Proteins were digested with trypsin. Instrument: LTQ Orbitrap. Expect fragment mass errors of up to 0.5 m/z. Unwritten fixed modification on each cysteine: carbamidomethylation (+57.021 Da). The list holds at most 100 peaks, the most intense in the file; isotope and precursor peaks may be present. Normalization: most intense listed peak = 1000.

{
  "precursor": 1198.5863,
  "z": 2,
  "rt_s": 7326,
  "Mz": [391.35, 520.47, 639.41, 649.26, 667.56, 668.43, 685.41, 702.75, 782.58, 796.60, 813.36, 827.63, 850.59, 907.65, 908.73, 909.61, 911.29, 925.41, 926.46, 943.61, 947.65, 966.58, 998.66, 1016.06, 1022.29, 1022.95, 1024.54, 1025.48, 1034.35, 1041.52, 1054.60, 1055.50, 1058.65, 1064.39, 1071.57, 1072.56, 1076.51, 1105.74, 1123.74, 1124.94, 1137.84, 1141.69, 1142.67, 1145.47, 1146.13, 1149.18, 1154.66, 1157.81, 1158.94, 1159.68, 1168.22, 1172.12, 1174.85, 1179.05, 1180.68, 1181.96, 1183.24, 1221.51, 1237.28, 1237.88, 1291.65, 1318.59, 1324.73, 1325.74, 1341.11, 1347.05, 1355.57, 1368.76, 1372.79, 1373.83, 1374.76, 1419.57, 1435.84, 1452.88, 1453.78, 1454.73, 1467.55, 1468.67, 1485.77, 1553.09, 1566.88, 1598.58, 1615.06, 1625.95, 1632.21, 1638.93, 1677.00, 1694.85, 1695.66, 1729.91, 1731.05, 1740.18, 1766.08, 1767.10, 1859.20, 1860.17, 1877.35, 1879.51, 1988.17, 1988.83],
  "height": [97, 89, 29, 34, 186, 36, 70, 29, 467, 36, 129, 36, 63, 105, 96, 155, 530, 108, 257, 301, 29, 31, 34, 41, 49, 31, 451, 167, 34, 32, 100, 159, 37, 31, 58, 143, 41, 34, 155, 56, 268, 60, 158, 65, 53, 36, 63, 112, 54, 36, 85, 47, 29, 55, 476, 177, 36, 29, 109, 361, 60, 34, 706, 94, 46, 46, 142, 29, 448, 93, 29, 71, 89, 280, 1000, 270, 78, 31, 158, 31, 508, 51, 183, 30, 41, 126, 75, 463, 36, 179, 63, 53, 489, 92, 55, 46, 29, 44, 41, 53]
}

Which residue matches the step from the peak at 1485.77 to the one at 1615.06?
Measured gap 129.29 versus residue mass 129.04: a match to glutamate (E).

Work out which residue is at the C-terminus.
Lysine, symbol K.

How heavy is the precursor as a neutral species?
Applying (m/z − 1.00728) × 2 yields 2395.158 Da.

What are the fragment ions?
y3 (391.35); y4 (520.47); y5 (667.56); y5 isotope (668.43); b7-NH3 (685.41); y6 (782.58); b8-NH3 (813.36); y7 (911.29); b9-H2O (925.41); b9-NH3 (926.46); b9 (943.61); y8 (1024.54); y8 isotope (1025.48); y18++ (1034.35); b10-H2O (1054.60); b10-NH3 (1055.50); b10 (1072.56); y9-H2O (1105.74); y9 (1123.74); b11-NH3 (1142.67); b11 (1159.68); y10 (1237.88); y11 (1324.73); y11 isotope (1325.74); b13 (1372.79); b13 isotope (1373.83); y12-H2O (1435.84); y12 (1453.78); y12 isotope (1454.73); b14 (1485.77); y13 (1566.88); b15 (1615.06); y14-H2O (1677.00); y14 (1694.85); y14 isotope (1695.66); b16 (1729.91); b16 isotope (1731.05); y15 (1766.08); y15 isotope (1767.10); b18-H2O (1988.17)

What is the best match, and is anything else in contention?
NNTSTLAQIESNVLEDFEFPK
Confidence: very strong

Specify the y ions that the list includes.
y3, y4, y5, y6, y7, y8, y9, y10, y11, y12, y13, y14, y15 and y18.

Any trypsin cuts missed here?
None.

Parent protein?
Prolyl 3,4-dihydroxylase TPA1 (TPA1, P40032), residues 266 to 286.

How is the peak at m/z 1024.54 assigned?
Assignment for m/z 1024.54: y8, i.e. the last 8 residues (LEDFEFPK), charge 1+.